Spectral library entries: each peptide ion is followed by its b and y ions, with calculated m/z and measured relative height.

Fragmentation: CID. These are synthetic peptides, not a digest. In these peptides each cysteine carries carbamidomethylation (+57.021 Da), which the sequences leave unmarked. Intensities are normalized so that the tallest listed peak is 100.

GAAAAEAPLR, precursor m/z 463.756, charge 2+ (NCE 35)
175.119	2	y1
200.103	20	b3
271.140	37	b4
328.690	3	y6++
342.177	58	b5
364.208	4	y7++
385.256	60	y3
399.727	41	y8++
456.293	67	y4
471.220	18	b6
542.257	44	b7
585.336	100	y5
656.373	88	y6
727.410	25	y7
752.394	4	b9
798.447	5	y8

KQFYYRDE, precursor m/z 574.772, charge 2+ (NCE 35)
257.161	9	b2
263.087	2	y2
284.150	11	b4++
373.161	2	y5++
404.229	7	b3
419.188	9	y3
443.732	5	b6++
446.695	2	y6++
501.246	66	b7++
510.725	19	y7++
567.293	27	b4
582.252	17	y4
730.356	3	b5
745.315	36	y5
886.457	2	b6
892.384	100	y6
1020.442	96	y7

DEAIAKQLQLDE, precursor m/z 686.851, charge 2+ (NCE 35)
245.077	26	b2
263.087	16	y2
314.669	4	b6++
316.114	21	b3
376.171	19	y3
378.698	2	b7++
429.198	21	b4
435.240	2	b8++
437.237	3	y7++
472.756	5	y8++
499.269	12	b9++
500.235	19	b5
504.230	31	y4
529.298	9	y9++
555.811	37	b10++
564.817	15	y10++
613.325	100	b11++
617.314	26	y5
628.330	76	b6
629.338	34	y11++
745.373	12	y6
756.389	14	b7
869.473	48	b8
873.468	30	y7
944.505	41	y8
997.531	46	b9
1057.589	5	y9
1110.615	33	b10
1128.626	11	y10
1225.642	8	b11

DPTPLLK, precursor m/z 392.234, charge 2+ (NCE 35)
147.113	23	y1
213.087	100	b2
235.670	7	y4++
260.197	19	y2
286.194	24	y5++
314.135	59	b3
334.721	79	y6++
373.281	28	y3
411.187	3	b4
470.334	85	y4
524.271	9	b5
571.381	82	y5
637.356	22	b6
668.434	3	y6

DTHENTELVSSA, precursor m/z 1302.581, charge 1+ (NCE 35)
483.183	3	b4
597.226	4	b5
698.274	5	b6
827.317	19	b7
940.401	46	b8
1039.469	100	b9
1086.506	7	y10
1126.501	20	b10
1187.554	7	y11
1213.533	11	b11

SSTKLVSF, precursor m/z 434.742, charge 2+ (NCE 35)
166.086	50	y1
175.071	21	b2
253.118	93	y2
352.187	14	y3
517.298	7	b5
593.366	14	y5
616.366	100	b6
694.413	64	y6
703.398	57	b7

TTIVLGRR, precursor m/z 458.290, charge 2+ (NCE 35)
175.119	100	y1
203.103	32	b2
251.166	10	y4++
300.701	31	y5++
316.187	40	b3
331.220	5	y2
357.243	95	y6++
371.235	77	b7++
388.242	72	y3
407.767	24	y7++
415.255	45	b4
501.326	64	y4
528.339	5	b5
585.361	4	b6
600.394	59	y5
713.478	28	y6
741.462	86	b7

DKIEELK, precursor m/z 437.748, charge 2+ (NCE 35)
147.113	9	y1
244.129	19	b2
260.197	100	y2
357.213	25	b3
380.234	53	y6++
389.239	9	y3
486.256	6	b4
518.282	42	y4
615.298	64	b5
631.366	94	y5
728.383	17	b6
759.461	4	y6

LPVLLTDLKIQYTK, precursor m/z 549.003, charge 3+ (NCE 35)
211.144	4	b2
310.213	6	b3
390.734	4	y6++
423.297	4	b4
447.276	86	y7++
536.381	2	b5
539.282	2	y4
555.314	4	y9++
611.856	20	y10++
652.366	14	y5
668.398	35	y11++
717.932	100	y12++
752.455	33	b7
766.458	76	y13++

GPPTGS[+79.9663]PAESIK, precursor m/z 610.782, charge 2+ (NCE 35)
252.134	11	b3
260.197	10	y2
347.229	51	y3
353.182	23	b4
406.184	2	y7++
410.203	16	b5
434.694	1	y8++
476.271	17	y4
485.218	33	y9++
533.744	77	y10++
547.309	8	y5
577.202	13	b6
582.271	69	y11++
644.361	86	y6
674.255	3	b7
745.292	3	b8
811.360	13	y7
868.381	42	y8
874.334	14	b9
961.366	4	b10
969.429	46	y9
1066.482	100	y10
1074.450	21	b11

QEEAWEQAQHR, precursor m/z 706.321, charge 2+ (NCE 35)
258.108	11	b2
312.178	34	y2
320.170	1	y5++
384.691	2	y6++
387.151	13	b3
440.236	54	y3
458.188	12	b4
477.731	27	y7++
511.274	62	y4
513.249	22	y8++
577.771	68	y9++
619.265	13	b10++
639.332	87	y5
642.292	12	y10++
644.267	14	b5
768.375	100	y6
773.310	12	b6
901.369	5	b7
954.454	65	y7
972.406	8	b8
1025.491	30	y8
1100.464	8	b9
1154.534	16	y9
1237.523	10	b10